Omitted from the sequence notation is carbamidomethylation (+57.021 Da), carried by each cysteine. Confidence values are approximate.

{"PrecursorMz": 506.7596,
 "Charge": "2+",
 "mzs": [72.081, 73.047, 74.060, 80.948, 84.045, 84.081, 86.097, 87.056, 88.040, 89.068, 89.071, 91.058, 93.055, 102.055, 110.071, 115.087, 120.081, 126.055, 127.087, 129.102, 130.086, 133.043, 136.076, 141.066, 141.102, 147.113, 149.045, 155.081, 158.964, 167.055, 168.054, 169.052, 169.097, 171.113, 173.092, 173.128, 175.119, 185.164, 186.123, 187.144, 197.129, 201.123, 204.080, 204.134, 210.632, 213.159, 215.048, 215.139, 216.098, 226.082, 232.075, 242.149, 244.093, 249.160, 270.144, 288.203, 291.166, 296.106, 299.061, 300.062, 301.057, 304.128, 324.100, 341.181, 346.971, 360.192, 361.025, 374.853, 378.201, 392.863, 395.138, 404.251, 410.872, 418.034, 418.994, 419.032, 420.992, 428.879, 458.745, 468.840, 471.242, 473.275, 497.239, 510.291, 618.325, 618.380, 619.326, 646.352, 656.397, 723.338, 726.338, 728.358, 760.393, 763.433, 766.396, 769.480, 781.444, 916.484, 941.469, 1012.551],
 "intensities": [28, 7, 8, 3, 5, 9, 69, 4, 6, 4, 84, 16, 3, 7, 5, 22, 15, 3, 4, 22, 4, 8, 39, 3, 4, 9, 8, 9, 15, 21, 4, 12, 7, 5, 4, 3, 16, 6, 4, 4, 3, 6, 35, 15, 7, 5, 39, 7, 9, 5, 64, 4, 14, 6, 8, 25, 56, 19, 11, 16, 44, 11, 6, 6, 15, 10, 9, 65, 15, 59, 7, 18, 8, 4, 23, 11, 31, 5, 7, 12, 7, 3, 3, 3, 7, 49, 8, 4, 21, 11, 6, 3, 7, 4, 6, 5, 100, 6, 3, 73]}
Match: ACYLTLSGK
Chance of being right: 0.99
Calculated monoisotopic mass: 1011.5059 Da; Precursor error: -1.3 ppm; Intensity explained: 36%; Bonds covered: 7 of 8; Stretches of unproven order: L4-T5
Annotated peaks: {"147.113": "y1", "204.134": "y2", "291.166": "y3", "404.251": "y4", "618.380": "y6", "781.444": "y7", "941.469": "y8", "471.242": "y8²⁺", "232.075": "b2", "395.138": "b3", "129.102": "y1-H2O", "130.086": "y1-NH3", "186.123": "y2-H2O", "763.433": "y7-H2O", "204.080": "a2", "360.192": "int(YLT-H2O)", "378.201": "int(YLT)", "74.060": "T immonium", "84.081": "K-NH3 immonium", "86.097": "L/I immonium", "133.043": "C(cam) immonium", "136.076": "Y immonium"}

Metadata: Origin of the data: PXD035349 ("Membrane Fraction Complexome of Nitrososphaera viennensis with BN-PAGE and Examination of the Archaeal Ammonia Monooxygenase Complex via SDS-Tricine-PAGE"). Sample species: Nitrososphaera viennensis EN76. Recorded for this sample: strain: EN76; material: membrane fraction; medium: freshwater medium with ammonium chloride and pyruvate; setting: continuous bioreactor culture; extract: n-dodecyl-beta-D-maltoside solubilised membrane proteins, gel bands. Protease for the digest: trypsin. Mass spectrometer used: Q Exactive HF. Fragment peaks have been charge-reduced to 1+ wherever their charge could be determined.